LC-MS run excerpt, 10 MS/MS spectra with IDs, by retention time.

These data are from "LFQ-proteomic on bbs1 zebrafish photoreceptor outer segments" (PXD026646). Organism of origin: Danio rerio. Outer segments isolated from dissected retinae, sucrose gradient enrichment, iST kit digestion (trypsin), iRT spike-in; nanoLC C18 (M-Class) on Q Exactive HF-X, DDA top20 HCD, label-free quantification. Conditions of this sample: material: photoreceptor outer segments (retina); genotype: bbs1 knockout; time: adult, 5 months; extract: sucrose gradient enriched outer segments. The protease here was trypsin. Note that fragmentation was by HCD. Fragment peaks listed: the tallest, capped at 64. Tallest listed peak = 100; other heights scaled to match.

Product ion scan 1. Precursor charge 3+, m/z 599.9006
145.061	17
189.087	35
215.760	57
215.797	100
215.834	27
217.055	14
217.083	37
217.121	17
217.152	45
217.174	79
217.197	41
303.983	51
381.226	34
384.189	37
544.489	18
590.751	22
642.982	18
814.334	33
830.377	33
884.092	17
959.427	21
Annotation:
217.083 b2
189.087 a2
381.226 y3
830.377 y7
959.427 y8
Likeliest peptide: TDSDGM[Oxidation]DTEGYNDPHK [90%]

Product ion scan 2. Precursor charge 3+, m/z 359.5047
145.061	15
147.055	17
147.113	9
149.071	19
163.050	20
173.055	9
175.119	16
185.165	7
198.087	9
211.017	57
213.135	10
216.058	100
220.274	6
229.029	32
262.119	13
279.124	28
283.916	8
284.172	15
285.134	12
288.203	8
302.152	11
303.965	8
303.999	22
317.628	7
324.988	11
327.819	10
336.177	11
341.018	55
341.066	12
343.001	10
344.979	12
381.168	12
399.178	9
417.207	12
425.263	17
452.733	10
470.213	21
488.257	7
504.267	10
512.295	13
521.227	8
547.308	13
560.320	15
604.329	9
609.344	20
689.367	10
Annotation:
145.061 a2
284.172 y2
560.320 y4
417.207 y7^2
336.177 y5-H2O^2
452.733 y8^2
689.367 y5
173.055 b2
147.113 y1
Likeliest peptide: DGAGSEYLHK [90%]
Probable co-eluting peptide: HFNAPSHIR (3+, m/z 360.19): y1 175.119, b2 285.134, y2 288.203, b3 399.178, y3 425.263, b4 470.213, y4 512.295, y5 609.344

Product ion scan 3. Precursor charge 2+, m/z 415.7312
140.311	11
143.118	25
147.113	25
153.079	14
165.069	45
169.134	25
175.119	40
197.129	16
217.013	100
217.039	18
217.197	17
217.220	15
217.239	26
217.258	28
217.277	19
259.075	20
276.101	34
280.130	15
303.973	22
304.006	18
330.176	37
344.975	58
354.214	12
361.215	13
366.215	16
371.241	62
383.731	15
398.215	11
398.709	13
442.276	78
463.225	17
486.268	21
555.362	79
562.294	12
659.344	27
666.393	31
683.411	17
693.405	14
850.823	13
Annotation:
555.362 y5
442.276 y4
371.241 y3
175.119 y1
276.101 b2
666.393 y6-NH3
259.075 b2-NH3
383.731 p-CH4SO^2
354.214 y3-NH3
Likeliest peptide: M[Oxidation]QLAPVR [99%]

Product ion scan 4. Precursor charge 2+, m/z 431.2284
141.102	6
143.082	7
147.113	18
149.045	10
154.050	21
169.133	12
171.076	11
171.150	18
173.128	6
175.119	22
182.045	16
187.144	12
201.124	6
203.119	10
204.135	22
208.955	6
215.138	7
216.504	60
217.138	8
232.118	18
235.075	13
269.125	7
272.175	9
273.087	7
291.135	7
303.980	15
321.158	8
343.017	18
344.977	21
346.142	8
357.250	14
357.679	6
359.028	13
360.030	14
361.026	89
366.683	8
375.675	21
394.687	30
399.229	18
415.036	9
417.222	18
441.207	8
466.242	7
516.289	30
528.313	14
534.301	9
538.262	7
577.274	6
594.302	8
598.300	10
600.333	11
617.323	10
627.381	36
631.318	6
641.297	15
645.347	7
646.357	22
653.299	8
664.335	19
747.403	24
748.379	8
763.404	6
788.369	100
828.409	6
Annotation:
627.381 y6
147.113 y1
399.229 p-CH4SO^2
528.313 y5
357.250 y3
235.075 b2
171.076 b2-CH4SO
441.207 b5-CH4SO
538.262 b6-CH4SO
Likeliest peptide: SM[Oxidation]VGNPLK [90%]

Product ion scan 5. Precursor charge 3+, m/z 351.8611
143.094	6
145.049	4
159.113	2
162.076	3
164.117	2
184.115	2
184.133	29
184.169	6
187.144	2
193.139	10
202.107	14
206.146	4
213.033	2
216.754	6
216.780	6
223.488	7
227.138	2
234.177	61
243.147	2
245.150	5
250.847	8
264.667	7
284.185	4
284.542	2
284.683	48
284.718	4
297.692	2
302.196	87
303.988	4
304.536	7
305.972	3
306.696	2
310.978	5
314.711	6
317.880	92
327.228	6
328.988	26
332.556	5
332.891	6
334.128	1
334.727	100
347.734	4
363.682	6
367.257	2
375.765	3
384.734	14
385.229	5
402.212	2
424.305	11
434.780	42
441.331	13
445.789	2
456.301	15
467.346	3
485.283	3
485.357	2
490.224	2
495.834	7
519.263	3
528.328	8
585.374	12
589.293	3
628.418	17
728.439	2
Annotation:
363.682 y6^2
589.293 y5
490.224 y4
187.144 a2
Likeliest peptide: LTLHVDEAR [90%]

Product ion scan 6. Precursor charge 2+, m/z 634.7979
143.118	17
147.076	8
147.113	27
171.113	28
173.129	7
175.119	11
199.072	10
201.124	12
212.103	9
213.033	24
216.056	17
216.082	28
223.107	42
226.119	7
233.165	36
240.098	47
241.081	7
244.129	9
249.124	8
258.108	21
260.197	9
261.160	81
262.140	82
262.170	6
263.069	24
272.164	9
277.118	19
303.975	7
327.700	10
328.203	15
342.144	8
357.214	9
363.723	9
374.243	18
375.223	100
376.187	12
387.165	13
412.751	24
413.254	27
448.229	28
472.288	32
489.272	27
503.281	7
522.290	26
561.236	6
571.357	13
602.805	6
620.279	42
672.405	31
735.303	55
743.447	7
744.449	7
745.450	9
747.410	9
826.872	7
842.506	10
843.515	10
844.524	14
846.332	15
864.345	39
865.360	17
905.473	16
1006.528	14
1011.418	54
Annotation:
147.113 y1
263.069 b2
374.243 y3
905.473 y8
1006.528 y9
199.072 b2-CH4SO
747.410 y6
357.214 y3-NH3
503.281 y4
Likeliest peptide: M[Oxidation]DTGTIMEQVK [90%]

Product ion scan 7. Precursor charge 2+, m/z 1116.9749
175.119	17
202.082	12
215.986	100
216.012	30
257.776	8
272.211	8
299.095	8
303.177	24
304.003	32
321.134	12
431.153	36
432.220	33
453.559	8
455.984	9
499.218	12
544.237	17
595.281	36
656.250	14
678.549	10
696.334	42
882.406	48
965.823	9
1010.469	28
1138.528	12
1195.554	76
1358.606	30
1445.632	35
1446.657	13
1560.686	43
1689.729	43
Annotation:
1195.554 y9
882.406 y6
1689.729 y13
1560.686 y12
696.334 y5
595.281 y4
431.153 b4
1445.632 y11
432.220 y3
1358.606 y10
1010.469 y7
303.177 y2
175.119 y1
544.237 b5
656.250 b6-NH3
1138.528 y8
202.082 b2
299.095 b3-NH3
Likeliest peptide: SNNDLEDSYGQQWTYEQR [99%]

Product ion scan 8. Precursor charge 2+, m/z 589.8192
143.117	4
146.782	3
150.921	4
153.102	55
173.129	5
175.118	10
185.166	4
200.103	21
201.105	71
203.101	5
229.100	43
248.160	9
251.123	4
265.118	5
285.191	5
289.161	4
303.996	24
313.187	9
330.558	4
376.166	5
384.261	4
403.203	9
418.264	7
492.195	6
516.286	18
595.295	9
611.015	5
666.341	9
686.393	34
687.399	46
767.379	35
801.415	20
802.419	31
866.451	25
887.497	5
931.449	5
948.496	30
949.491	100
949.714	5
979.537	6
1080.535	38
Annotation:
767.379 y6
866.451 y7
200.103 b3
175.118 y1
313.187 b4
595.295 y4
666.341 y5
979.537 y8
285.191 a4
Likeliest peptide: GAALVTAWAYR [99%]

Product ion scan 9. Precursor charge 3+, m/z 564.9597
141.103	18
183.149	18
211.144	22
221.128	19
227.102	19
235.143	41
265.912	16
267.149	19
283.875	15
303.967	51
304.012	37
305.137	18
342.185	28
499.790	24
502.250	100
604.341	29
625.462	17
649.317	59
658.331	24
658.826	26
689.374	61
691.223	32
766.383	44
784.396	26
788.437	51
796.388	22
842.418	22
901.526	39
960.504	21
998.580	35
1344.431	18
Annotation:
502.250 y4
649.317 y5
766.383 b7-H2O
784.396 b7
796.388 y6
Likeliest peptide: VTHPVYSLFFPEEK [90%]

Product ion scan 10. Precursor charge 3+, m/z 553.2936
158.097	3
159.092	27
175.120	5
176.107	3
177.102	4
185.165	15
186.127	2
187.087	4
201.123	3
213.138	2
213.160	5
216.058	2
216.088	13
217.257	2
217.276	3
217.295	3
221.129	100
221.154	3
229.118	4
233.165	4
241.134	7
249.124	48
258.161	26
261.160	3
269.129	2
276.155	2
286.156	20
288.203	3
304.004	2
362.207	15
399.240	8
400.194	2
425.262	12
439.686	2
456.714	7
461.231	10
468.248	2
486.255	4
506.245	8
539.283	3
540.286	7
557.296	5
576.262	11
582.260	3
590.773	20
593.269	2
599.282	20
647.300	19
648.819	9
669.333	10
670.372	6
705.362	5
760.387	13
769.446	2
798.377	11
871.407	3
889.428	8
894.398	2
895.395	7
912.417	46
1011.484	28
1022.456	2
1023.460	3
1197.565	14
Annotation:
647.300 y6
760.387 y7
576.262 y5
461.231 y4
889.428 y8
670.372 b7
486.255 b5
201.123 b2
871.407 y8-H2O
468.248 b5-H2O
769.446 b8
276.155 y2
Likeliest peptide: ISDLGLAVELADGQEK [90%]
Probable co-eluting peptide: TFLVWVNEEDHLR (3+, m/z 553.28): y1 175.120, b2 249.124, y2 288.203, b3 362.207, y3 425.262, y4 540.286, y5 669.333, y6 798.377, y7 912.417, y8 1011.484, y9 1197.565